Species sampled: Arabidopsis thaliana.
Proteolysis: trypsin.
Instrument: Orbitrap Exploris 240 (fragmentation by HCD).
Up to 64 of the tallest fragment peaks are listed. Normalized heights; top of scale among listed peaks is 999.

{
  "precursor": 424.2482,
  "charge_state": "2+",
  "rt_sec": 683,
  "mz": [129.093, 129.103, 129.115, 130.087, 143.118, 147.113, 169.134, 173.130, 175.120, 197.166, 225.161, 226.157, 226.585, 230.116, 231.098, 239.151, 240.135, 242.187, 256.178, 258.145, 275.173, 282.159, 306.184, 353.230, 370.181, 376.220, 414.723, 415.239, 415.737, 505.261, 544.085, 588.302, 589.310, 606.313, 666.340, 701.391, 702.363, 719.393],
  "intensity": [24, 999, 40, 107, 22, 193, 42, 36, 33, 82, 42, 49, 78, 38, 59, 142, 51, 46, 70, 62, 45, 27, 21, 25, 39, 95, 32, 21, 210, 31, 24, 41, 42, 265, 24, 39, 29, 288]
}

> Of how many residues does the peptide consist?
Peptide length = 7 residues.

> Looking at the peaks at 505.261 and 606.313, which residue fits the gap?
Between the peaks lies a gap of 101.052, matching threonine (T), for which the residue mass is 101.048.

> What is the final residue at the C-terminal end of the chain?
K (lysine).

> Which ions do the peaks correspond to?
y1 +K: 147.113
y2 +Q: 275.173
y3 +T: 376.220
y4 +E: 505.261
y5 +T: 606.313
y6 +L: 719.393
b2 +KL: 242.187
b6: 701.391
y1-H2O: 129.103
y1-NH3: 130.087
y2-NH3: 258.145
y5-H2O: 588.302
y6-NH3: 702.363
b2-NH3: 225.161
parent-H2O^2+: 415.239
parent-NH3^2+: 415.737
int TQ: 230.116
int TE: 231.098

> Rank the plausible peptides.
KLTETQK
Estimated confidence: near certain, 99%

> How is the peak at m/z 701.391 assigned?
m/z 701.391 is identified as b6, representing the first 6 residues (KLTETQ), charge 1+.

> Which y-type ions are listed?
y1, y2, y3, y4, y5 and y6.